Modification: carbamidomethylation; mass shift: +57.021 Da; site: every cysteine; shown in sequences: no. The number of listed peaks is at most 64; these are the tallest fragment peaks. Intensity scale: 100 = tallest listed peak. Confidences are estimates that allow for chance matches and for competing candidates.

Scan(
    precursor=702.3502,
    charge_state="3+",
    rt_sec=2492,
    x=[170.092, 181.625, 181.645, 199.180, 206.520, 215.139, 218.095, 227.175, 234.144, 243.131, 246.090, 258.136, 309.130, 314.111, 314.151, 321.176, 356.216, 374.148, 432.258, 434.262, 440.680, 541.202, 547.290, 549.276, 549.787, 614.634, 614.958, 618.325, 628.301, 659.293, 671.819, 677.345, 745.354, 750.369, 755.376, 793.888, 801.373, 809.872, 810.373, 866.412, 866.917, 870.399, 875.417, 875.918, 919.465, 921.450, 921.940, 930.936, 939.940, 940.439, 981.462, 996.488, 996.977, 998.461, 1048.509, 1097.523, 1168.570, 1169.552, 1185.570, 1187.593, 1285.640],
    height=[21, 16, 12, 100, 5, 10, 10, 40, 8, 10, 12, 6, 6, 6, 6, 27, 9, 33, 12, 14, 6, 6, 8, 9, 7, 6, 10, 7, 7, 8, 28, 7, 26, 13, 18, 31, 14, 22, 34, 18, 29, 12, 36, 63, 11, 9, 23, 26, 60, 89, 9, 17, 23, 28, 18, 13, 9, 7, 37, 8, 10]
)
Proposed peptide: LLEYSSQVHEEINEISSK
Confidence in the match: high, 99%
Mass error: -1.7 ppm
Share of listed intensity explained: 58%
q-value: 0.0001
Source protein: Vacuolar protein sorting-associated protein 38 (VPS38, Q05919)
Species: Saccharomyces cerevisiae
Neutral mass: 2104.029 Da
Stretches of unproven order: S6-V8, E11-I12, N13-E14, S17-K18
Peak assignments: 199.180 [a2], 940.439 [y16^2 13C], 875.918 [y15^2 13C], 939.940 [y16^2], 227.175 [b2], 1185.570 [y10], 875.417 [y15^2], 793.888 [y14^2], 866.917 [y15-H2O^2 13C], 321.176 [y3], 930.936 [y16-H2O^2], 1048.509 [y9], 866.412 [y15-H2O^2], 996.488 [y17^2], 434.262 [y4], 750.369 [y13^2], 919.465 [y8], 243.131 [int LE], 215.139 [int LE-CO], 356.216 [b3], 1168.570 [b10-H2O], 234.144 [y2], 677.345 [y6], 1169.552 [b10-NH3]

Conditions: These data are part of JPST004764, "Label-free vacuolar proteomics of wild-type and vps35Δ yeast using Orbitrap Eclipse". Sample organism: Saccharomyces cerevisiae. Sample conditions: strain: BY4741; material: isolated vacuoles; genotype: vps35 deletion; time: stationary phase. The peptides come from proteins digested with trypsin. Instrument used: Orbitrap Eclipse. Fragmentation used: HCD.